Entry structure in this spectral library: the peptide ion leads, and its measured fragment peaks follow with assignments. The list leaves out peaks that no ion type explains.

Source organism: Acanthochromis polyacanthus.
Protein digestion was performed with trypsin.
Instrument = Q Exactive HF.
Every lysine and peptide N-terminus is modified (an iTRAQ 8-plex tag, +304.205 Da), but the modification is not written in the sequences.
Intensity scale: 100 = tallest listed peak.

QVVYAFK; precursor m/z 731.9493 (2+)
[433.269, 100] "b1"|[532.337, 51] "b2"|[451.316, 43] "y1"|[631.405, 42] "b3"|[305.210, 32] "intact tag"
[832.486, 21] "y4"|[865.504, 20] "b5"|[794.470, 20] "b4"|[598.384, 19] "y2"|[1030.615, 18] "y6"
[931.551, 18] "y5"|[669.423, 15] "y3"|[504.345, 13] "a2"|[1012.574, 12] "b6"|[405.275, 11] "a1"
[136.076, 8] "imm(Y)"|[603.408, 6] "a3"|[766.472, 4] "a4"
Assignment confidence: 99%